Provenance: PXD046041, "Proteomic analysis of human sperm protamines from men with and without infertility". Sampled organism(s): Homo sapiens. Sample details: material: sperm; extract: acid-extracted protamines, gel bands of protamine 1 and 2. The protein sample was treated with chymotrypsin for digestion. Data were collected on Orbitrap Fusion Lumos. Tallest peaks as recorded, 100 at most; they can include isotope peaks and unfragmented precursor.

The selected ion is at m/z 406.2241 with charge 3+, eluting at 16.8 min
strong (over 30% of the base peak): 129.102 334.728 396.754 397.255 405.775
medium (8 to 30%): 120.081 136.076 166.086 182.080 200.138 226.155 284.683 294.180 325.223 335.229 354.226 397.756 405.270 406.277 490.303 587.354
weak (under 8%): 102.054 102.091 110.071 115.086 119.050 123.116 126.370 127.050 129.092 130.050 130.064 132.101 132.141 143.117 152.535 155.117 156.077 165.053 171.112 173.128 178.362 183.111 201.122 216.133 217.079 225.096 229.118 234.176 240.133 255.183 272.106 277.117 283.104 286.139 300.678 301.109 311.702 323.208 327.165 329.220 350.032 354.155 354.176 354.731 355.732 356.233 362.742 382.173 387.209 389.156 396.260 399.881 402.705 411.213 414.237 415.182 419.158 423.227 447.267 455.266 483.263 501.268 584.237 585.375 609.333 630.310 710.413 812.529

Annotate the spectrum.
* 166.086 = y1 +F
* 490.303 = y4 +PKV
* 587.354 = y5 +P
* 294.180 = y5^2
* 216.133 = b2 +SK
* 329.220 = b3 +I
* 501.268 = b5 +GD
* 630.310 = b6 +E
* 483.263 = b5-H2O
* 102.054 = imm(E)
* 120.081 = imm(F)

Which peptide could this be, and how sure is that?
{"SKIGDEPPKVF": 0.99}

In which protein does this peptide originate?
Myeloid leukemia factor 1 (MLF1, P58340), residues 114 to 124.

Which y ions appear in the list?
y1, y4 and y5.